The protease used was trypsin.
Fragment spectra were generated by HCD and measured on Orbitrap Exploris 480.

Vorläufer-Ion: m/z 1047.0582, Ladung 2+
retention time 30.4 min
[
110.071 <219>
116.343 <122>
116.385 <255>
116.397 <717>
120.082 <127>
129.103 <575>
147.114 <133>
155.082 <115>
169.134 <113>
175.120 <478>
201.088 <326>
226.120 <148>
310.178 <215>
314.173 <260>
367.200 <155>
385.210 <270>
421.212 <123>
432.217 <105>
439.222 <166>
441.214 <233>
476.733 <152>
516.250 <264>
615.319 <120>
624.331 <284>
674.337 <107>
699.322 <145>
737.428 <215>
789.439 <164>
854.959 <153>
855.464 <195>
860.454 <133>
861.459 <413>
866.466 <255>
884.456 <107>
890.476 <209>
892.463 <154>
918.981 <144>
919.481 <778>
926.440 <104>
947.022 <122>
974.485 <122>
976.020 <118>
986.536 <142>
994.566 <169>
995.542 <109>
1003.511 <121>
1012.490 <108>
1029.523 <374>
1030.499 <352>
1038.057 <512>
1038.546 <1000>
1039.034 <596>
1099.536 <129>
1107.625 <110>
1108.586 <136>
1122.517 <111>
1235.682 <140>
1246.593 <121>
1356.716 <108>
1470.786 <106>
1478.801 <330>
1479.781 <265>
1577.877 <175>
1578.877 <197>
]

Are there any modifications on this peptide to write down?
No, nothing to report.

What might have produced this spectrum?
* EALAMVNEQLKEIGKEYK (confident, 99%)

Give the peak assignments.
129.103: y1-H2O; 147.114: y1; 201.088: b2; 310.178: y2; 314.173: b3; 367.200: b4-H2O; 385.210: b4; 421.212: y3-H2O; 439.222: y3; 516.250: b5; 615.319: b6; 624.331: y5; 737.428: y6; 789.439: y13++; 854.959: y14++; 855.464: y14++ isotope; 866.466: y7; 890.476: y15++; 892.463: b16++; 947.022: y16++; 994.566: y8; 1038.057: prec-H2O++; 1038.546: prec-NH3++; 1099.536: b10; 1107.625: y9; 1235.682: y10; 1356.716: b12; 1478.801: y12; 1577.877: y13; 1578.877: y13 isotope

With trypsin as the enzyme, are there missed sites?
Cleavage did not occur after K11 and K15; the total is 2.

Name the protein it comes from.
H(2)/formate:CoB-CoM heterodisulfide,ferredoxin reductase subunit B2 (hdrB2, Q6LYD8, Methanococcus maripaludis), residues 97 to 114.

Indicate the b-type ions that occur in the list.
b2, b3, b4, b5, b6, b10, b12 and b16.